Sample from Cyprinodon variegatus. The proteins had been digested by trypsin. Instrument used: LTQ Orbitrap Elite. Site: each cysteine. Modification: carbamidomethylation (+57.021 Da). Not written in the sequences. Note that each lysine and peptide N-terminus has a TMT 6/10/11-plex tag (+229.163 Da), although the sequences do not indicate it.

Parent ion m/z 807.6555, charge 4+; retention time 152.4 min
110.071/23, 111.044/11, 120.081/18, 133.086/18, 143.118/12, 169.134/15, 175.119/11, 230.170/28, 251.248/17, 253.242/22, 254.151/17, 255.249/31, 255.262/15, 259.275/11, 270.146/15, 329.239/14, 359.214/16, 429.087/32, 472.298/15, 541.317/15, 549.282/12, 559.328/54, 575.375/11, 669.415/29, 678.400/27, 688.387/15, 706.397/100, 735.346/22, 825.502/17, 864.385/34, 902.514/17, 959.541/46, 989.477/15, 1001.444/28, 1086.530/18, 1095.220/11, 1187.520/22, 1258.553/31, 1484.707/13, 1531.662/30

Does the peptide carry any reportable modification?
The answer is no.

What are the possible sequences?
EISFPVGIAPTAFHCLAWHEGEMATAR
Posterior probability: 0.99

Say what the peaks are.
- immonium H, 110.071
- immonium F, 120.081
- y1, 175.119
- tag ion, 230.170
- internal PVG, 254.151
- internal APT, 270.146
- b1, 359.214
- b2, 472.298
- b3-H2O, 541.317
- y5, 549.282
- b3, 559.328
- a4, 678.400
- b4-H2O, 688.387
- b4, 706.397
- y7, 735.346
- y8, 864.385
- b6, 902.514
- b7, 959.541
- y9, 1001.444
- y10, 1187.520
- y11, 1258.553
- y13, 1531.662

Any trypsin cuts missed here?
There are none.

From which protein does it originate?
(S)-2-hydroxy-acid oxidase (A0A3Q2FQI3), residues 82 to 108; number of other genes with the same peptide: 1.

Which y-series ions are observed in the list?
y1, y5, y7, y8, y9, y10, y11 and y13.

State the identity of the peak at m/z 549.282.
That peak, m/z 549.282, is y5: the last 5 residues (MATAR), charge 1+.